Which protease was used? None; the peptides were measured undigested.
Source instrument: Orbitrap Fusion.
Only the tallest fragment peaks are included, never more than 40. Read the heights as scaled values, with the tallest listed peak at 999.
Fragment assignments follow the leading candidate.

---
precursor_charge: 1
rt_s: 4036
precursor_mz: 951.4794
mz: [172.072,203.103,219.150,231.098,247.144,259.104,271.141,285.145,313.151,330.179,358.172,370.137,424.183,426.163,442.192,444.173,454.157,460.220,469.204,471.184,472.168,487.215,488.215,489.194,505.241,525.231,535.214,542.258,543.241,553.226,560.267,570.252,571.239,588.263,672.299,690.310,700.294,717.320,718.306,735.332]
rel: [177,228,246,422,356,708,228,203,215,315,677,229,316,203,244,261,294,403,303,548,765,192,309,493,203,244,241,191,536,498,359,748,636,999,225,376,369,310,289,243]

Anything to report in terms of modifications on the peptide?
No reportable modification.

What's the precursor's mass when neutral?
950.472 Da, from (m/z − 1.00728) × 1.

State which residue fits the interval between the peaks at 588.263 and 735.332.
The interval measures 147.069 and matches phenylalanine (F), residue mass 147.068.

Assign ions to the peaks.
m/z 203.103: a2+
m/z 231.098: b2+
m/z 259.104: internal SGN
m/z 271.141: internal GNV
m/z 358.172: internal SGNV
m/z 471.184: b5-H2O+
m/z 472.168: b5-NH3+
m/z 489.194: b5+
m/z 560.267: a6+
m/z 570.252: b6-H2O+
m/z 571.239: b6-NH3+
m/z 588.263: b6+
m/z 717.320: b7-H2O+
m/z 718.306: b7-NH3+
m/z 735.332: b7+

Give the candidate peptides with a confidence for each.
{"TESGNVFVV": "99%"}